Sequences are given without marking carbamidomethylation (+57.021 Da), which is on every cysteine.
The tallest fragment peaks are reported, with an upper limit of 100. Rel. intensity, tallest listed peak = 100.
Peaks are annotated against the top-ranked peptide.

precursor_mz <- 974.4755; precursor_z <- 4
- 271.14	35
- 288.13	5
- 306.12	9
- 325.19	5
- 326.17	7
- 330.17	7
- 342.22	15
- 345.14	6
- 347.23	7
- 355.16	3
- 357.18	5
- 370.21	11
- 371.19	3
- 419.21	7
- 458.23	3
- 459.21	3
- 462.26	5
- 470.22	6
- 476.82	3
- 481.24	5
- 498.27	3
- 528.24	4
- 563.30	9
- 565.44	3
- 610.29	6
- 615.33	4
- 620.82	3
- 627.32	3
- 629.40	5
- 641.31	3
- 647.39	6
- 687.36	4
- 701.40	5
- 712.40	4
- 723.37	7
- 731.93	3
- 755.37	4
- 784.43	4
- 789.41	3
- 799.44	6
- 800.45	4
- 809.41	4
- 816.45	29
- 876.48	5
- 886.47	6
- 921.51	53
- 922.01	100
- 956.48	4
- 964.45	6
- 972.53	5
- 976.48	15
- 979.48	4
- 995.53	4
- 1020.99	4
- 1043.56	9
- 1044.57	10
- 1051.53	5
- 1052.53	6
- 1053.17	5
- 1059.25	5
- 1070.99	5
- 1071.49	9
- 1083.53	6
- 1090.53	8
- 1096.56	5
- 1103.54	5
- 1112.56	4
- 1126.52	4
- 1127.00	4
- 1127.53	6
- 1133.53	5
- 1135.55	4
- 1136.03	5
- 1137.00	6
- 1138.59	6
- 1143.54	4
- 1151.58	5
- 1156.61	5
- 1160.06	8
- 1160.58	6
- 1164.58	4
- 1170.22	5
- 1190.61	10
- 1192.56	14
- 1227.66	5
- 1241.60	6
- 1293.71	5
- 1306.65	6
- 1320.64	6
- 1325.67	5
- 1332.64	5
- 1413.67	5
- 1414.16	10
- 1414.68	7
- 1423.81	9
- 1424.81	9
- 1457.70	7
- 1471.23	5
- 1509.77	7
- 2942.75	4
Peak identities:
  271.14 b3
  330.17 int. ELS
  342.22 a4
  345.14 int. SEQ
  347.23 y3
  357.18 int. VQE
  370.21 b4
  371.19 int. QEL
  458.23 int. QELS
  459.21 int. ELSE
  462.26 y4
  470.22 int. PGVTD
  481.24 b5-NH3
  498.27 b5
  563.30 y5
  610.29 b6-NH3
  627.32 b6
  723.37 b7-NH3
  809.41 b8-H2O
  816.45 y8
  956.48 b9
  976.48 y9
  1051.53 b10-H2O
  1052.53 b10-NH3
  1070.99 y19^2+
  1071.49 y19^2+ 13C
  1126.52 y20-H2O^2+
  1127.00 y20-NH3^2+
  1138.59 b11-H2O
  1156.61 b11
  1190.61 y11
  1241.60 y22^2+
  1413.67 b13
  1414.68 b13 13C
What it could be:
1) VGNVQELSELSEQVLETLHDAM[+15.9949]HETLCPGVTDISK, probability 90%
Chemical formula: C164H268N44O61S2; Calculated mass: 3893.8663 Da; Mass error: +1.7 ppm; Cleavages seen: 14 of 34; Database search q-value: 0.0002; Neutral mass: 3893.873 Da

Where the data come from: The specimen is from Sus scrofa domesticus. Recorded for this sample: material: decellularized heart extracellular matrix hydrogel. Digestion of the proteins employed trypsin. Setup: Q Exactive HF, HCD.